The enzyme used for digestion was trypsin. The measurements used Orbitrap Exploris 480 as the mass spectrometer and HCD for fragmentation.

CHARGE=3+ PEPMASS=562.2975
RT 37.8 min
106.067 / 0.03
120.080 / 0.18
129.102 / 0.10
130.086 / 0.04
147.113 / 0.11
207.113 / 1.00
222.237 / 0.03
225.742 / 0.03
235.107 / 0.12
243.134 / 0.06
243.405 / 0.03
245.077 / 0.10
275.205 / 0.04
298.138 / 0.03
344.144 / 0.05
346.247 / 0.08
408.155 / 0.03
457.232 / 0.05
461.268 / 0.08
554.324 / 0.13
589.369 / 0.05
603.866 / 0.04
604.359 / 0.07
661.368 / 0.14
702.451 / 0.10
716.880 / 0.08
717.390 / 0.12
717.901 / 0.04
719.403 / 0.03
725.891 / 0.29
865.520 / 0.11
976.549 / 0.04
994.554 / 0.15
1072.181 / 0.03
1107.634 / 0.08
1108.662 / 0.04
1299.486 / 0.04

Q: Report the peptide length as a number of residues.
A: Length: 14 residues.

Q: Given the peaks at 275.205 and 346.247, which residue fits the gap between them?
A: They sit 71.042 apart, and that matches alanine (A) (residue mass 71.037).

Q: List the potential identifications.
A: SFEDVLEYLKDAKK
Confidence: high, 99%

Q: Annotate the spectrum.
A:
- 120.08: imm. F
- 129.10: y_1-H2O+
- 130.09: y_1-NH3+
- 147.11: y_1+
- 207.11: a_2+
- 235.11: b_2+
- 243.13: int. LE
- 245.08: int. ED
- 275.21: y_2+
- 344.14: int. EDV
- 346.25: y_3+
- 457.23: int. EDVL
- 461.27: y_4+
- 554.32: y_9++
- 589.37: y_5+
- 603.87: y_10++
- 661.37: y_11++
- 702.45: y_6+
- 716.88: y_12-H2O++
- 717.39: y_12-NH3++
- 725.89: y_12++
- 865.52: y_7+
- 976.55: y_8-H2O+
- 994.55: y_8+
- 1107.63: y_9+

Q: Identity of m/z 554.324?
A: For m/z 554.324, the assignment is y_9++: the last 9 residues (LEYLKDAKK), charge 2+.